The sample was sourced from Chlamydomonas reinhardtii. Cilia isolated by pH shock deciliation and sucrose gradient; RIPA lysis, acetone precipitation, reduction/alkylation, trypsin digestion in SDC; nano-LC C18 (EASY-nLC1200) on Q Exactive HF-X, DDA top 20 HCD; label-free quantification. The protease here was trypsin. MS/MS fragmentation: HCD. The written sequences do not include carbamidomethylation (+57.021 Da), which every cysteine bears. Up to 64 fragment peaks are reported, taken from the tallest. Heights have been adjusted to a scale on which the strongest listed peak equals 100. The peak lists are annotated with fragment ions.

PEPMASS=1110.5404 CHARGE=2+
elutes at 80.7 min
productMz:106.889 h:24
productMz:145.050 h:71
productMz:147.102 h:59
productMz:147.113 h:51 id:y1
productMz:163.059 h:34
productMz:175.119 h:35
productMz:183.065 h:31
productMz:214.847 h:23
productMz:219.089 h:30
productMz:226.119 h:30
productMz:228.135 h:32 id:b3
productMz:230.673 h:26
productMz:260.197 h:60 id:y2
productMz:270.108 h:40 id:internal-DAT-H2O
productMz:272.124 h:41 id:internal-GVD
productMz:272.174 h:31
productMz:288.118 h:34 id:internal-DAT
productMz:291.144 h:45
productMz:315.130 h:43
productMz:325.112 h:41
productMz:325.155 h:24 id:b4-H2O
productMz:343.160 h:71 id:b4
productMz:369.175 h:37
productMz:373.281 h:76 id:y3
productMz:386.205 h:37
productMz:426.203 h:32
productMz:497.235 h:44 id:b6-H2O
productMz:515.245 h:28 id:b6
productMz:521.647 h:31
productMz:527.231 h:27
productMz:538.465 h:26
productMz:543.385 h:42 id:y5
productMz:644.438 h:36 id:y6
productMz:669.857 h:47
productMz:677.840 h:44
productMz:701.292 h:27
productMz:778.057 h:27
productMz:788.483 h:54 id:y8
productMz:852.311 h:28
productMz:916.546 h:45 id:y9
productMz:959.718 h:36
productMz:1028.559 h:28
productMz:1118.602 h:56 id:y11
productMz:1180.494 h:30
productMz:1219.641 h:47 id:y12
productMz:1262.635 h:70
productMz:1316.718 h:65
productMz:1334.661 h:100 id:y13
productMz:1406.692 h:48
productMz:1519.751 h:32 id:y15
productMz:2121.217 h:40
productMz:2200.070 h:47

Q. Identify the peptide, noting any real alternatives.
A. AGVDATADNADTSDQGSTGIILK (0.99)